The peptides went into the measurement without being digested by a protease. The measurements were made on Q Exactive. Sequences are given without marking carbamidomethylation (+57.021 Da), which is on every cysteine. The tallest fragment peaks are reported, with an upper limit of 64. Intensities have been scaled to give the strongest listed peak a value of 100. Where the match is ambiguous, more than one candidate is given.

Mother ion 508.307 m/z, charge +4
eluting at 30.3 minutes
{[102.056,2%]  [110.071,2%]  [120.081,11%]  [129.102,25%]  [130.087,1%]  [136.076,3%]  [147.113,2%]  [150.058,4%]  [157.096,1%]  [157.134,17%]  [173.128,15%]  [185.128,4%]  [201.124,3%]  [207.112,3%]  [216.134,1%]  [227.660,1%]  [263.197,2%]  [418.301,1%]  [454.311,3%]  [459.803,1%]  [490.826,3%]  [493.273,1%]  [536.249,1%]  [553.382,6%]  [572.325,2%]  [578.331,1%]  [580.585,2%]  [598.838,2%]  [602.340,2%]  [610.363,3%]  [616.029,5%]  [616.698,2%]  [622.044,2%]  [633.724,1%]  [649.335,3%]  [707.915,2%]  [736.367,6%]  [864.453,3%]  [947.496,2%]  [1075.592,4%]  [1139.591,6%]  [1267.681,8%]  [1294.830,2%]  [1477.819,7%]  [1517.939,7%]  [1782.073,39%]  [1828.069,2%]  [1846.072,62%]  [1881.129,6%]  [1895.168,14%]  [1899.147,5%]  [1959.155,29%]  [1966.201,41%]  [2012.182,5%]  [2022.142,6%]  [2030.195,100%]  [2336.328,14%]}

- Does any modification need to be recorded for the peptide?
  Yes. Modification entry: oxidation on M10.

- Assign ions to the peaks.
  150.058,y1
536.249,y4
649.335,y5
736.367,y6
864.453,y7
1139.591,y9
1267.681,y10
1477.819,y12
493.273,y12^3+
578.331,y14^3+
1846.072,y15
616.029,y15^3+
1959.155,y16
185.128,b2
454.311,b4
227.660,b4^2+
553.382,b5
1294.830,b11
1881.129,b16
947.496,y8-CH4SO
1075.592,y9-CH4SO
1782.073,y15-CH4SO
1828.069,y15-H2O
1895.168,y16-CH4SO
157.134,a2
2030.195,precursor
102.056,Imm-E

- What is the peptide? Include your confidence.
  ALIRVPLKKM(ox)KSIRETM [99%]

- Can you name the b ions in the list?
  b2, b4, b5, b11 and b16.